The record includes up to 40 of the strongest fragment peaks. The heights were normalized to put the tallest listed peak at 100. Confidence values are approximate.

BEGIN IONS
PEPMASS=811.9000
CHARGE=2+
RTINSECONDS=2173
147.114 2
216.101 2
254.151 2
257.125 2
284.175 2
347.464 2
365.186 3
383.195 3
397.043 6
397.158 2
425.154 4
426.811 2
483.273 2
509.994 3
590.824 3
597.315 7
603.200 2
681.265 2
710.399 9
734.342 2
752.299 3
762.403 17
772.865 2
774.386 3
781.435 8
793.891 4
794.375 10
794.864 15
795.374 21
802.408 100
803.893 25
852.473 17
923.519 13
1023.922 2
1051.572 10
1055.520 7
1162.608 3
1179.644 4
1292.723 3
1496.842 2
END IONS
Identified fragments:
  147.114 y1 +K
  284.175 y2 +H
  483.273 y4 +AQ
  597.315 y5 +N
  710.399 y6 +L
  781.435 y7 +A
  852.473 y8 +A
  923.519 y9 +A
  1051.572 y10 +Q
  1179.644 y11 +Q
  1292.723 y12 +L
  1162.608 y11-NH3
Potential peptides:
#1 [+42.0106]-C[+57.0215]QLQQAAALNAQHK, 0.90
Modified residues: acetylation on the N-terminus and carbamidomethylation on C1
Molecular formula: C67H111N23O22S
Protein match: Splicing factor ESS-2 homolog (ESS2, Q96DF8)
Residues: 263-276
Taxon: Homo sapiens
Neutral mass: 1621.785 Da

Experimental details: This one is from Homo sapiens. Protease: trypsin. Fragmentation method: HCD.